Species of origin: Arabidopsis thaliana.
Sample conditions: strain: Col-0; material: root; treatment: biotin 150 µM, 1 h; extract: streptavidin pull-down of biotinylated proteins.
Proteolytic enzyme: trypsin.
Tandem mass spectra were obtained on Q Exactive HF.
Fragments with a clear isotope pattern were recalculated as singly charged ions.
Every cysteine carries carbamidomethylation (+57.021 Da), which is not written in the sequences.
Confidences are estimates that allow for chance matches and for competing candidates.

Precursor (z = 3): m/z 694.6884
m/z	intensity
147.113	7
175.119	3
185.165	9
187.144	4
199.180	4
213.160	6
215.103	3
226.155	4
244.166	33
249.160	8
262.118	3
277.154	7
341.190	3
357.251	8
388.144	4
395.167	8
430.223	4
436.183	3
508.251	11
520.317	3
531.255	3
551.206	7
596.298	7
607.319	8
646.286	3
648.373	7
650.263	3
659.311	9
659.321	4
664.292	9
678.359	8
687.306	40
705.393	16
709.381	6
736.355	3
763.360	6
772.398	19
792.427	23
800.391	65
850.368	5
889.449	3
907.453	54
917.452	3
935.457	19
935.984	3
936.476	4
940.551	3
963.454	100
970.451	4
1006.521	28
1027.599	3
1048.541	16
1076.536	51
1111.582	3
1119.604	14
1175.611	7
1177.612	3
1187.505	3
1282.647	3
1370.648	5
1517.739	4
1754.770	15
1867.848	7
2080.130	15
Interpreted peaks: 147.113 y1, 185.165 int. LV-CO, 213.160 int. LV, 215.103 int. VD, 226.155 y2-H2O, 244.166 y2, 249.160 int. IY-CO, 277.154 int. IY, 357.251 y3, 430.223 b3, 520.317 y4, 648.373 y6, 659.311 a5, 687.306 b5, 705.393 y7, 772.398 a6, 792.427 y8, 800.391 b6, 889.449 y9-H2O, 907.453 y9, 935.457 a7, 963.454 b7, 1006.521 y10, 1048.541 a8, 1076.536 b8, 1119.604 y11, 1175.611 b9
Peptide call: CRLPCIYLVDSGGAYLPK [confident]
Molecular formula: C93H148N24O26S2; Precursor error: -0.2 ppm; Matched intensity: 75%; Measured neutral mass: 2081.043 Da